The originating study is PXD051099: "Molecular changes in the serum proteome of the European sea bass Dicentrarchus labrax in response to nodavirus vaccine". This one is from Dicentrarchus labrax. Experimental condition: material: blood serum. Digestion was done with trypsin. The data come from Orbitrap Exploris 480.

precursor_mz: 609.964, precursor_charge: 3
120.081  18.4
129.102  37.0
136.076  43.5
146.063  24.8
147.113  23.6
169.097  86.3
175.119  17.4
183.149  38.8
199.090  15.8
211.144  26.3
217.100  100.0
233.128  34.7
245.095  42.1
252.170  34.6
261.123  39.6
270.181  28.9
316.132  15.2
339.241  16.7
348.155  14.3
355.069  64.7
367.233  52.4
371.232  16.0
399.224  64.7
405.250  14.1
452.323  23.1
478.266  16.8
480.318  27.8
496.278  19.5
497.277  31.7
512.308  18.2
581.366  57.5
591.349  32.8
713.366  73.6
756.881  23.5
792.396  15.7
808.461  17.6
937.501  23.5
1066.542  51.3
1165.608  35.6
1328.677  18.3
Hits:
1) [Delta:H(2)C(2)]-AM[Oxidation]ASPYVEEYKEQLK, probability 0.85
2) other, probability 0.15
PTMs: an acetaldehyde adduct on the N-terminus and oxidation on M2; Theoretical neutral mass: 1826.8761 Da; Explained intensity: 41%; Bond coverage: 9 of 14; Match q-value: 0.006; Precursor neutral mass: 1826.870 Da
Fragment matches: 129.102 = y1-H2O | 136.076 = Imm-Y | 147.113 = y1 | 217.100 = a2 | 245.095 = b2 | 316.132 = b3 | 348.155 = int SPY | 371.232 = y3-NH3 | 713.366 = y11^2 | 756.881 = y12^2 | 792.396 = y13^2 | 808.461 = y6 | 937.501 = y7 | 1066.542 = y8 | 1165.608 = y9 | 1328.677 = y10